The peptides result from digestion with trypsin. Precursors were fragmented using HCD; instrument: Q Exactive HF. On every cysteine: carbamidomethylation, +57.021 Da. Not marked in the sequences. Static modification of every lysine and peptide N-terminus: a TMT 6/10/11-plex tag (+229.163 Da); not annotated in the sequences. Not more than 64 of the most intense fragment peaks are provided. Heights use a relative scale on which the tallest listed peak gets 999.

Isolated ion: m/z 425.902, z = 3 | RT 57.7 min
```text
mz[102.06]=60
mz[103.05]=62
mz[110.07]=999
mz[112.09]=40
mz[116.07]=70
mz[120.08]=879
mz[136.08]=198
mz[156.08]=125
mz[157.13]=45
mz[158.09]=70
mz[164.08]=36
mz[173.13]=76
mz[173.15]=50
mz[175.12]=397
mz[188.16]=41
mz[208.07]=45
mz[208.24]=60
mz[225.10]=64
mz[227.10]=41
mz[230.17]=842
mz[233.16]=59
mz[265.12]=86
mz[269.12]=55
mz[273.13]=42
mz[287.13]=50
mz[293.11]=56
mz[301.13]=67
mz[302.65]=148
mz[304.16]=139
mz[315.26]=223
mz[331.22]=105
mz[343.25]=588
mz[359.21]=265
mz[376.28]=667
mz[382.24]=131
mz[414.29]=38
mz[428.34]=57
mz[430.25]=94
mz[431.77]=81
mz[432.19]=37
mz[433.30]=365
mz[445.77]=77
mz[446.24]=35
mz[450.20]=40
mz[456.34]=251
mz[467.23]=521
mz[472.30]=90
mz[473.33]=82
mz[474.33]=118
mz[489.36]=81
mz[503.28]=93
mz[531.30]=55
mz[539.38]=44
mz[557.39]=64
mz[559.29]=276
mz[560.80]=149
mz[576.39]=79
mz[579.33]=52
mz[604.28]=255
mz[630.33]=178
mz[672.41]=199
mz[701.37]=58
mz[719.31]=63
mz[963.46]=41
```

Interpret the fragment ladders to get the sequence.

At charge 3+, a precursor m/z of 425.902 gives a neutral mass of 1274.684 Da.

y ions, from the C-terminus, starting at water plus a proton (19.018):
y1 175.12: +156.10 = R
y2 304.16: +129.04 = E
y3 467.23: +163.07 = Y
y4 604.28: +137.05 = H
y5 719.31: +115.03 = a gap consistent with D
End of the y ladder to MH+: 556.38 = unidentified residues

Series: b; read from: N-terminus; start: a proton (1.007):
b1 343.25: +342.24 = L/I with the terminal +229.16
b2 456.34: +113.09 = L/I
b3 557.39: +101.05 = T
b4 672.41: +115.02 = a gap consistent with D

Result: LLT[115.02 Da]HYER, incomplete where a mass is shown. Mass does not tell L from I, so L stands for either.

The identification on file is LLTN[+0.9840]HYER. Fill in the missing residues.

- N[+0.9840]: calculated 115.027, observed 115.02
The whole peptide comes to 1274.682 Da, against 1274.684 measured.

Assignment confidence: almost certain
Fragment ions:
imm. E	102.06
imm. H	110.07
imm. R-NH3	112.09
imm. Y	136.08
y1-NH3	158.09
y1	175.12
tag ion	230.17
internal-YE-CO	265.12
internal-HY-CO	273.13
y2-NH3	287.13
internal-YE	293.11
internal-HY	301.13
y4++	302.65
y2	304.16
a1	315.26
b1	343.25
a2	428.34
y3-NH3	450.20
b2	456.34
y3	467.23
b3-H2O	539.38
b3	557.39
y4	604.28
b4	672.41
y5	719.31